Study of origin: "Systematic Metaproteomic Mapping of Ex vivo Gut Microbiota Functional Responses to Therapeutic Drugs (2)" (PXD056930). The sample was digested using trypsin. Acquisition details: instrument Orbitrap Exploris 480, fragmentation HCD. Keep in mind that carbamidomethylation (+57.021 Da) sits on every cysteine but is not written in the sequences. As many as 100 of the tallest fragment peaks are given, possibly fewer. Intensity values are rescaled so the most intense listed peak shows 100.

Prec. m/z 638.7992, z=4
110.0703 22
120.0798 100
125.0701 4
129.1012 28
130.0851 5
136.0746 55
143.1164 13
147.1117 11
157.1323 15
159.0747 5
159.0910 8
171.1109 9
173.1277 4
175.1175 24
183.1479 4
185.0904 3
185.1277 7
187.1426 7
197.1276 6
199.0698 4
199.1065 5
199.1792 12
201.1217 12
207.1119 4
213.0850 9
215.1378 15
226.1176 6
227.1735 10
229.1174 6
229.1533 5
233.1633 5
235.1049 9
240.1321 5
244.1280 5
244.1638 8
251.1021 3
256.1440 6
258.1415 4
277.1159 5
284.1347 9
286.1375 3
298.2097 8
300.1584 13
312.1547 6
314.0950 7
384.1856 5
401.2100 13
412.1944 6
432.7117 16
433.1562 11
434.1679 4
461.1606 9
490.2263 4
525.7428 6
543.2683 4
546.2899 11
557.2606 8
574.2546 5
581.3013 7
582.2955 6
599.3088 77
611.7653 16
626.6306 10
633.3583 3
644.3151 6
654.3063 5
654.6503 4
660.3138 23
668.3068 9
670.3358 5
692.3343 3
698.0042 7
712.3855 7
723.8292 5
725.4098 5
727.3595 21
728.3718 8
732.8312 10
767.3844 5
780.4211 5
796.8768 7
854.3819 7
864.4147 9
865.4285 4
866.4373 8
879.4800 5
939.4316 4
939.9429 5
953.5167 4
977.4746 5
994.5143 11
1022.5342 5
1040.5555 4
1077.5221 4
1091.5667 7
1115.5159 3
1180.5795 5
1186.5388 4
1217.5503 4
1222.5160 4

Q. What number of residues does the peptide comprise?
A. Number of residues: 23.

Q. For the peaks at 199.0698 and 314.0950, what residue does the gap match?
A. The residue matching the gap of 115.0252 is aspartate (D), residue mass 115.0269.

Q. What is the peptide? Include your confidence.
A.
* [-17.0265]-QSDFLTGLDKEIGDADHGLNMHR, 99%

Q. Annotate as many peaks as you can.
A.
* 110.0703 = immonium H
* 120.0798 = immonium F
* 175.1175 = y_1+
* 199.0698 = b_2+
* 286.1375 = int. GLD
* 314.0950 = b_3+
* 432.7117 = y_7++
* 461.1606 = b_4+
* 490.2263 = y_8++
* 525.7428 = y_9++
* 557.2606 = y_4+
* 574.2546 = b_5+
* 611.7653 = y_11++
* 626.6306 = y_17+++
* 660.3138 = y_18+++
* 668.3068 = y_12++
* 670.3358 = y_5+
* 698.0042 = y_19+++
* 723.8292 = y_13-H2O++
* 727.3595 = y_6+
* 732.8312 = y_13++
* 796.8768 = y_14++
* 854.3819 = y_15++
* 864.4147 = y_7+
* 939.4316 = y_17++
* 1217.5503 = b_11+
* 1222.5160 = y_11+

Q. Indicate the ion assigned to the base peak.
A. The ion observed at m/z 120.0798 is immonium F. It represents the immonium ion of phenylalanine.